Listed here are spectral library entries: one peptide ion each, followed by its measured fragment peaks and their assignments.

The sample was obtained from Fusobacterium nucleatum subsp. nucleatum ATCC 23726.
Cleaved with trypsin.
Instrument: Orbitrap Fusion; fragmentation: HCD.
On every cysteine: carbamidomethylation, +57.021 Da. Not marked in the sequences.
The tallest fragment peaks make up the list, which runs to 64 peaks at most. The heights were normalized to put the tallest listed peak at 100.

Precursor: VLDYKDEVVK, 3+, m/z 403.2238
-----
880.478  6% y(7)
764.346  6%
750.331  7%
717.415  23% y(6)
651.263  13%
635.304  9%
619.357  100%
617.294  5%
602.333  9%
601.347  6%
589.320  27% y(5)
571.309  7% y(5)-H2O
543.315  6%
536.236  5% YKDE internal
522.304  42%
522.220  9% DYKD internal
474.293  10% y(4)
472.241  15% KDEV internal
454.230  7%
444.246  7%
443.215  5% DEVV internal
440.743  8% y(7)²⁺
409.220  61%
407.193  8% DYK internal
392.193  14%
389.183  6%
373.172  6% KDE internal
357.250  5%
355.161  5% KDE-H2O internal
345.250  7% y(3)
344.146  26% DEV internal
322.188  6%
310.182  7%
305.161  10%
298.177  15%
292.166  11%
251.103  42%
246.182  26% y(2)
245.077  31%
244.130  9%
235.108  11%
229.119  12%
226.119  5%
213.160  7% b(2)
211.145  14%
207.113  16%
201.124  16%
186.088  23%
185.165  39% a(2)
183.150  54%
183.113  9%
175.119  29%
173.453  8%
173.129  7% y(3)²⁺
169.061  47%
158.093  14%
152.034  28%
147.113  52% y(1)
141.066  13%
136.076  78% Imm-Y
130.086  48% y(1)-NH3
129.102  95% y(1)-H2O
129.066  25%
124.040  5%
-----
Confidence: 0.99

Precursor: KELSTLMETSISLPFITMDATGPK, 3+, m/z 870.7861
-----
1377.711  8% y(13)
1320.674  4% b(12)
1302.663  17% b(12)-H2O
1290.674  5% y(12)
1233.635  4% b(11)
1183.705  4%
1177.594  100% y(11)
1160.585  5% y(11)-H2O+i
1159.586  5% y(11)-H2O
1120.557  12% b(10)
1102.547  13% b(10)-H2O
1084.538  5%
1080.541  19% y(10)
1070.624  5%
1053.593  5%
1033.526  10% b(9)
1017.500  5%
1015.515  5% b(9)-H2O
942.562  7%
933.473  47% y(9)
932.476  13% b(8)
915.468  4% y(9)-H2O
820.389  50% y(8)
803.435  18% b(7)
776.370  5%
729.452  8%
719.341  18% y(7)
705.328  7% PFITMD internal
672.395  18% b(6)
588.300  15% y(6)
559.310  4% b(5)
551.777  5% b(10)-H2O²⁺
473.273  19% y(5)
459.261  5% PFIT internal
455.262  4% y(5)-H2O
441.250  6%
402.235  17% y(4)
381.224  7%
371.229  7% b(3)
371.193  5%
358.213  12% LPF internal
318.181  4%
301.187  18% y(3)
286.140  10% y(6)-NH3²⁺
270.145  8%
261.090  7% ME internal
258.145  6% b(2)
245.129  40% PF internal
244.165  9% y(2)
243.134  5% EL internal
217.134  33% PF-CO internal
215.139  7% TL internal
213.159  6%
213.087  4%
205.097  4%
204.134  4%
201.123  8% LS internal
187.144  5% TL-CO internal
185.165  7%
185.128  4%
183.113  5% LS-H2O internal
173.459  8%
173.450  22%
173.128  9% LS-CO internal
-----
Confidence: 0.99